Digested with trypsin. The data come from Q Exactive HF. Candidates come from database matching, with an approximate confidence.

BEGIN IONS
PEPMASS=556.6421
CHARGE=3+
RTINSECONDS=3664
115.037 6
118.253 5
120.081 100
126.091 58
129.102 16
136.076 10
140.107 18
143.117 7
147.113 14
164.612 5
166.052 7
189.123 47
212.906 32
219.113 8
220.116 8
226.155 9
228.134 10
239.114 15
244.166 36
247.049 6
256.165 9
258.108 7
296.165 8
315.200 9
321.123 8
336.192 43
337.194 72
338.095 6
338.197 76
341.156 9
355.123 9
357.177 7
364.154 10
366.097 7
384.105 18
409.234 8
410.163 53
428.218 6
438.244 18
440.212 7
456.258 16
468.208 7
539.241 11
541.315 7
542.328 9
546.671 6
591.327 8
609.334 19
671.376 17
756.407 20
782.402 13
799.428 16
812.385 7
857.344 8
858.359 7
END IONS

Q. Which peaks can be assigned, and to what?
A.
  120.08 imm. F
  126.09 imm. K(ac)-NH3
  336.19 y6++
  244.17 y2+
  756.41 b6+
  609.33 b5+
  671.38 y6+
  129.10 y1-H2O+
  799.43 y7+
  239.11 b2+
  147.11 y1+
  782.40 y7-NH3+
  226.16 y2-H2O+
  542.33 y5+
  315.20 y3+
  220.12 b4++
  296.17 b5-H2O++
  591.33 b5-H2O+
  143.12 imm. K(ac)
  357.18 int. ENL

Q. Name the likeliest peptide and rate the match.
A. {"HTISK[+42.0106]FLQENLAPK": 0.99}

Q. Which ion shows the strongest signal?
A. What appears at m/z 120.081 is imm. F, namely the immonium ion of phenylalanine.